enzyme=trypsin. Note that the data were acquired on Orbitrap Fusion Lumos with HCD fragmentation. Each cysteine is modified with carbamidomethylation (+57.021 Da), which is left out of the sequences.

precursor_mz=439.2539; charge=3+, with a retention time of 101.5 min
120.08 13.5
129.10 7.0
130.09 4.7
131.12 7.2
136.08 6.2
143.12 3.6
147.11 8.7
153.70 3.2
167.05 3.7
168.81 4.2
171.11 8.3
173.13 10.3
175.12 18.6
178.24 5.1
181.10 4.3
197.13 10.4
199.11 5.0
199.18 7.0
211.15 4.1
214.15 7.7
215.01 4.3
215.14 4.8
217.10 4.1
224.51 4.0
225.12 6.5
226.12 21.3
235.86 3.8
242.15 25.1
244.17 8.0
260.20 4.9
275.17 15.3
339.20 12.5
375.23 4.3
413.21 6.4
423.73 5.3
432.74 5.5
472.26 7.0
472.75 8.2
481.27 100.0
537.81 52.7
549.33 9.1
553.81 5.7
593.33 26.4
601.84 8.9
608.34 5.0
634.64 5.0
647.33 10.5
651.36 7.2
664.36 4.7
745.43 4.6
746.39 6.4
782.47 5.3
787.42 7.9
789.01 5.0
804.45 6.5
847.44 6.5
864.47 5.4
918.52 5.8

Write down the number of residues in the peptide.
Length: 11 residues.

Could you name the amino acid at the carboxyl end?
The residue is arginine (R).

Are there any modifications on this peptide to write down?
No, nothing to report.

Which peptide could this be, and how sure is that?
IQLPTVDAFRR
Probability: 0.99

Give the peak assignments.
y1 at 175.12 | y4 at 549.33 | y4^2 at 275.17 | y5 at 664.36 | y7 at 864.47 | y7^2 at 432.74 | y8^2 at 481.27 | y9^2 at 537.81 | y10^2 at 601.84 | b2 at 242.15 | y5-NH3 at 647.33 | y6-NH3 at 746.39 | y7-NH3 at 847.44 | y7-H2O^2 at 423.73 | y8-H2O^2 at 472.26 | y8-NH3^2 at 472.75 | y10-NH3^2 at 593.33 | b2-NH3 at 225.12 | a2 at 214.15 | int PT-CO at 171.11 | int PT-H2O at 181.10 | int PT at 199.11 | int LP at 211.15 | int QLP at 339.20 | int PTVD at 413.21 | imm. F at 120.08

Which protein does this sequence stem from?
Omega-3 fatty acid desaturase fat-1 (fat-1, Q9NEQ0), residues 51 to 61.

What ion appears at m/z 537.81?
At m/z 537.81 the ion is y9^2, which denotes the last 9 residues (LPTVDAFRR), charge 2+.